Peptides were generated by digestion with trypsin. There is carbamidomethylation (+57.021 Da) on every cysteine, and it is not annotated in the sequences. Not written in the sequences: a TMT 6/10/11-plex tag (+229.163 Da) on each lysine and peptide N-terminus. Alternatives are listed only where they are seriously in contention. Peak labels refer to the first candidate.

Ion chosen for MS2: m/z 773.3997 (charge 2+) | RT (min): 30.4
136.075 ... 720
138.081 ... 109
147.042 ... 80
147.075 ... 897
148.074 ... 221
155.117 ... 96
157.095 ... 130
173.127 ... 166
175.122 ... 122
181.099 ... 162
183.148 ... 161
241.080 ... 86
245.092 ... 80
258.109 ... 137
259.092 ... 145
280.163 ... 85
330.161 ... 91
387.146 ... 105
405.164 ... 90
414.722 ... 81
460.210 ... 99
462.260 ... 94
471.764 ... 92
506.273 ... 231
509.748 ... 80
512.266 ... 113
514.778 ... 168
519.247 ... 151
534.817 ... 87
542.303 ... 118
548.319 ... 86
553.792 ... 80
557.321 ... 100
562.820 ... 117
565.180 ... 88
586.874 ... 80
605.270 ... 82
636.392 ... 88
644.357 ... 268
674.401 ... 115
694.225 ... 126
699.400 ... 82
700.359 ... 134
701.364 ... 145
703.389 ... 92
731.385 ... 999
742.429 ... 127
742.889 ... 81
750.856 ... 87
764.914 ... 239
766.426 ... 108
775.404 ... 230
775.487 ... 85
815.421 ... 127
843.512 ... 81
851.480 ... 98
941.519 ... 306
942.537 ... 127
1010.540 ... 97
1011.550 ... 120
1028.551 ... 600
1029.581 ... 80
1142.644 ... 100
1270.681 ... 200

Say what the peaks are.
y1 147.08, y2-H2O 258.11, y2-NH3 259.09, internal-SLE 330.16, y3-H2O 387.15, y3 405.16, b3 557.32, y5 605.27, b4 644.36, y6-H2O 700.36, a5 703.39, b5 731.39, y7 815.42, b7 941.52, b8-H2O 1010.54, b8-NH3 1011.55, b8 1028.55, b10 1270.68

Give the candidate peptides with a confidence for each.
QAQSSPLSLEEQ
Posterior probability: 0.99
Other candidates: none

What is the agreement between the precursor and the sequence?
Expected m/z 773.4015; deviation -2.4 ppm.

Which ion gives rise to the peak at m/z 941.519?
The identity of the m/z 941.519 peak is b7: the first 7 residues (QAQSSPL), charge 1+.